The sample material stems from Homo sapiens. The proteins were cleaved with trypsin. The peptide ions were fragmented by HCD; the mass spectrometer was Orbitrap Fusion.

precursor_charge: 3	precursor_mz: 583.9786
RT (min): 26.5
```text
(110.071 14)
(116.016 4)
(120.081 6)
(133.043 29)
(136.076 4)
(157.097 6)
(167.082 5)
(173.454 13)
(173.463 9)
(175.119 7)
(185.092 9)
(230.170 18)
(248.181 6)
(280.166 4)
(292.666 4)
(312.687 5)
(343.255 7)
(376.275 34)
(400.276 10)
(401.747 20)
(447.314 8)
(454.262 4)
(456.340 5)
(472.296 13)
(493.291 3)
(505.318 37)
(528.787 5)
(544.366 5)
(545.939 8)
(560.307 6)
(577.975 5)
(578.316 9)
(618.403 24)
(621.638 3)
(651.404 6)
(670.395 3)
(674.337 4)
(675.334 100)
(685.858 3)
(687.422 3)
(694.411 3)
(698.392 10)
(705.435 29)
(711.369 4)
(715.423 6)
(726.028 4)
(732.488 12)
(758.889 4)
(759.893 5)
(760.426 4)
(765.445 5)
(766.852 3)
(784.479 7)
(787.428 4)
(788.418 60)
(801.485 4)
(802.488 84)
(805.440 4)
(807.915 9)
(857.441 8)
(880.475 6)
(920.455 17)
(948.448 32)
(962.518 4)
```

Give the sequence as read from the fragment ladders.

A precursor at m/z 583.9786 with charge 3+ means a neutral mass of 1748.914 Da.

y ions: C-terminus first, starting mass water plus a proton (19.018):
y1 376.275: +357.257 = K(+229.16)
y2 505.318: +129.043 = E
y3 618.403: +113.085 = L/I
y4 705.435: +87.032 = S
y5 802.488: +97.053 = P
y6 962.518: +160.030 = C(+57.02)
What remains between the final y ion and the whole peptide (MH+)? 787.40 = an unresolved gap

Series: b; read from: N-terminus; start: a proton (1.007):
b2 400.276: +399.269 = a gap, perhaps A + V, or G + L/I, after taking off the terminal +229.16
b3 560.307: +160.031 = C(+57.02)
b4 675.334: +115.027 = D
b5 788.418: +113.084 = L/I
b6 948.448: +160.030 = C(+57.02)

Result: [399.269]C[+57.0215]DLC[+57.0215]PSLEK[+229.1629], incomplete where a mass is shown. Mass does not tell L from I, so L stands for either.

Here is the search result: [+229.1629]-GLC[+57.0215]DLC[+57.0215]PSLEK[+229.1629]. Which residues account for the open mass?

399.269: [+229.1629]-GL, 399.268 by calculation
The peptide's calculated mass is 1748.921 Da.

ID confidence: 98%
Interpreted peaks: 376.275 is y1+, 505.318 is y2+, 618.403 is y3+, 705.435 is y4+, 802.488 is y5+, 401.747 is y5++, 962.518 is y6+, 400.276 is b2+, 560.307 is b3+, 675.334 is b4+, 788.418 is b5+, 948.448 is b6+, 687.422 is y4-H2O+, 784.479 is y5-H2O+, 760.426 is a5+, 920.455 is a6+, 577.975 is parent-H2O+++, 157.097 is int PS-CO, 167.082 is int PS-H2O, 185.092 is int PS, 133.043 is imm. C(cam), 230.170 is whole tag